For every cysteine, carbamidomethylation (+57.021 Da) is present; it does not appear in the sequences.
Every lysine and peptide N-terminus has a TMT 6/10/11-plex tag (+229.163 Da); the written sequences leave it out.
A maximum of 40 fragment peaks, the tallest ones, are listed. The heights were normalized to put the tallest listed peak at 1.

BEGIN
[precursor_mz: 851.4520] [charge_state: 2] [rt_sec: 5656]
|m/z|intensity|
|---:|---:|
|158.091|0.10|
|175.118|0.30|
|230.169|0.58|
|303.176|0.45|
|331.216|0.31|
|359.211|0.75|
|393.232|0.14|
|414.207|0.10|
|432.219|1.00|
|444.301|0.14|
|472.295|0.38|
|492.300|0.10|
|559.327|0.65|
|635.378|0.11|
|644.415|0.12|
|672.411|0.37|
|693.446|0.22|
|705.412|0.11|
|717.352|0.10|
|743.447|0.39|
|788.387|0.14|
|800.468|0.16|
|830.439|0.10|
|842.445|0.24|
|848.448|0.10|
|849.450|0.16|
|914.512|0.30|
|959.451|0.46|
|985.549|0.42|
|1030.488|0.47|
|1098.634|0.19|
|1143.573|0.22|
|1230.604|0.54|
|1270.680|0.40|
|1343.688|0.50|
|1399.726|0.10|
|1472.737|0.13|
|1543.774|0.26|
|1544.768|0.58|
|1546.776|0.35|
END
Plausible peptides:
1) ELSLAGNALGDEGAR (99%)
Calculated mass: 1700.8896 Da
Bond coverage: 12 of 14
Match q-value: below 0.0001
Protein: Ribonuclease inhibitor (RNH1, A0ABI7W5Q9)
Location: 326-340
Species: Felis catus
Precursor neutral mass: 1700.889 Da
Order taken from the database: G10-D11, G13-A14
Annotated peaks:
m/z 158.091: y1-NH3
m/z 175.118: y1
m/z 230.169: intact tag
m/z 303.176: y3
m/z 331.216: a1
m/z 359.211: b1
m/z 414.207: y4-H2O
m/z 432.219: y4
m/z 444.301: a2
m/z 472.295: b2
m/z 559.327: b3
m/z 644.415: a4
m/z 672.411: b4
m/z 717.352: y7
m/z 743.447: b5
m/z 788.387: y8
m/z 800.468: b6
m/z 842.445: precursor-H2O²⁺
m/z 914.512: b7
m/z 959.451: y10
m/z 985.549: b8
m/z 1030.488: y11
m/z 1098.634: b9
m/z 1143.573: y12
m/z 1230.604: y13
m/z 1270.680: b11
m/z 1343.688: y14
m/z 1399.726: b12

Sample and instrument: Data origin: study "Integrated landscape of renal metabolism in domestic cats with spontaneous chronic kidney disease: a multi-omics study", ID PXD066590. Sample from Felis catus. Recorded for this sample: material: kidney cortex. Digest: trypsin. The instrument was Orbitrap Fusion Lumos.